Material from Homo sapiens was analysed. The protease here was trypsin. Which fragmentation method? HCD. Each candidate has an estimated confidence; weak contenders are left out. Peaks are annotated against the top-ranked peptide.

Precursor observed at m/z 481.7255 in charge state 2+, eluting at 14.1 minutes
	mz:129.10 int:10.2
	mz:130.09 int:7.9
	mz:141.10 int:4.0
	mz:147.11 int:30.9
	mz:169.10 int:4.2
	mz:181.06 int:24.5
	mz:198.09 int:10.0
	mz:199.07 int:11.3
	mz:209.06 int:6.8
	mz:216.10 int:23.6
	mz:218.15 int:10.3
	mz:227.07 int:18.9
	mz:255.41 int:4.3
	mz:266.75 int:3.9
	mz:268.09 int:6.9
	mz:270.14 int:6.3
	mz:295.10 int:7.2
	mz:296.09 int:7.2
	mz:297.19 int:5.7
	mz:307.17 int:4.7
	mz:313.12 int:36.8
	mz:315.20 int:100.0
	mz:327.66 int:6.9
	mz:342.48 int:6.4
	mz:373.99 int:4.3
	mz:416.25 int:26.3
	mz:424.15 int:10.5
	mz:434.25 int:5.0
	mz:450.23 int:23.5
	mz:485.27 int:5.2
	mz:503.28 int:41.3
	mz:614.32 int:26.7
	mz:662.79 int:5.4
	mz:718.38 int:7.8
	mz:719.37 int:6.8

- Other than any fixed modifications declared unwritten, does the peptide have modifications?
  No modifications to list.

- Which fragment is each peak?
  147.11 y1 | 218.15 y2 | 315.20 y3 | 416.25 y4 | 503.28 y5 | 718.38 y7 | 129.10 y1-H2O | 130.09 y1-NH3 | 297.19 y3-H2O | 485.27 y5-H2O | 614.32 y6-NH3 | 307.17 y6-H2O 2+ | 227.07 b2-H2O | 141.10 internal-PA-CO | 169.10 internal-PA | 198.09 internal-SQ-H2O | 216.10 internal-SQ

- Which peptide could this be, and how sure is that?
  EDSQSTPAK
Certainty: near certain
Other candidates: none close

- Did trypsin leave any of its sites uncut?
  Zero missed sites.

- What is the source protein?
  Apoptosis facilitator Bcl-2-like protein 14 (BCL2L14, Q9BZR8), residues 103 to 111.